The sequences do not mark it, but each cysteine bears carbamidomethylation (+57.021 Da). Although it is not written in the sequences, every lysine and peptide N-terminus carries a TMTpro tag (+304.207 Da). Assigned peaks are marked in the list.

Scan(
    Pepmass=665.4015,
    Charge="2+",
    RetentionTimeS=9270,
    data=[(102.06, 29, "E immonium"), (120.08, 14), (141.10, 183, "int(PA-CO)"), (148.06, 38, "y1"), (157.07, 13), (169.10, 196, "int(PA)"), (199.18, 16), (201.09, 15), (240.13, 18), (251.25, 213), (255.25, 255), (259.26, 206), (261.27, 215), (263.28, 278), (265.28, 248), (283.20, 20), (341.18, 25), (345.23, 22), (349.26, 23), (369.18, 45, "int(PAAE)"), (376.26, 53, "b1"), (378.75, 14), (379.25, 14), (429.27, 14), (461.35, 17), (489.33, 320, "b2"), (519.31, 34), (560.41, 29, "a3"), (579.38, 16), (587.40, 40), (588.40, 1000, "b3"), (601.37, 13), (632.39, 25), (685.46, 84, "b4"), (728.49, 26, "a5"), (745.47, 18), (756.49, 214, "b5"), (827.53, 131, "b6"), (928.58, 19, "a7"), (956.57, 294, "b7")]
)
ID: ALVPAAELLE
Probability: 99%
Modifications: only the fixed ones; Mass error: +0.6 ppm; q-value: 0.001; Precursor neutral mass: 1328.788 Da; Peptide ends: one end was not made by the enzyme; Stretches of unproven order: none

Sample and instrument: Source organism: Cricetulus griseus. Recorded for this sample: run type: fraction series; strain: CHO-K1 GS; material: cells; extract: tryptic peptides, high pH reversed-phase fraction; fraction: fraction 2. enzyme=trypsin. The mass spectrometer was timsTOF Pro.